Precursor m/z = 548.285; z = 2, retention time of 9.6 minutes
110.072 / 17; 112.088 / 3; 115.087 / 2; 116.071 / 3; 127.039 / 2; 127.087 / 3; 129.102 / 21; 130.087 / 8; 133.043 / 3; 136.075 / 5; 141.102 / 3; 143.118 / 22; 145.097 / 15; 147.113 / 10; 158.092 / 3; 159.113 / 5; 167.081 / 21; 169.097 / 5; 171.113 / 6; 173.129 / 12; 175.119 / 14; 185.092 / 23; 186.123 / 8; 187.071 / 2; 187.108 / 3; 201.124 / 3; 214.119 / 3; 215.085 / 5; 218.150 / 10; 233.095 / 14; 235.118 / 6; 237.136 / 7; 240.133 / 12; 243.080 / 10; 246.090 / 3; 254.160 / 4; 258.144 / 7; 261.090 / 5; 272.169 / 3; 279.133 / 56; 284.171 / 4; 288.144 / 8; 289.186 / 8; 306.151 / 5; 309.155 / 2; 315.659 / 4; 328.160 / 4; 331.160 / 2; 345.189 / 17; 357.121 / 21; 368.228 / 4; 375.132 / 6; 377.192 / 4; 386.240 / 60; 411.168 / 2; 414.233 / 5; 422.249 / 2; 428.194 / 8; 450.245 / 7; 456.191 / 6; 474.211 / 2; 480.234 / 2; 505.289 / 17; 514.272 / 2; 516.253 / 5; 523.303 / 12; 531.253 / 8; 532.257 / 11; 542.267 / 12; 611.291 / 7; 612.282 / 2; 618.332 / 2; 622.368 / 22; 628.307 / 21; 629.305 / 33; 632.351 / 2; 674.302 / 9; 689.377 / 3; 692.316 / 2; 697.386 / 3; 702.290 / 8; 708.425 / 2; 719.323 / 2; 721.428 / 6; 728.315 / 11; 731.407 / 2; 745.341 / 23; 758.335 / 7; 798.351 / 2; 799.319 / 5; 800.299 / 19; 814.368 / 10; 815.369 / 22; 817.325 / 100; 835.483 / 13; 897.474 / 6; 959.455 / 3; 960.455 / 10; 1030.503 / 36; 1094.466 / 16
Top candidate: EMNVVHPAAK
Match probability: 99%
Not ruled out: -
Mods: none
Bonds covered: 8 of 9
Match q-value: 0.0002
From protein: T-complex protein 1 subunit delta (551275, A0A7M7R9Q8)
Peak labels: 386.240 is y4, 622.368 is y6, 357.121 is b3-H2O, 129.102 is y1-H2O, 110.072 is imm H, 233.095 is a2, 835.483 is y8, 523.303 is y5, 240.133 is int PAA, 218.150 is y2, 147.113 is y1, 243.080 is b2-H2O, 130.087 is y1-NH3, 289.186 is y3, 450.245 is int NVVH, 375.132 is b3, 721.428 is y7, 456.191 is b4-H2O, 261.090 is b2, 368.228 is y4-H2O, 377.192 is int HPAA, 201.124 is y2-NH3, 692.316 is b6-H2O, 474.211 is b4

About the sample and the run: Organism(s): Apis mellifera. Cleaved with trypsin. Data acquired on Q Exactive.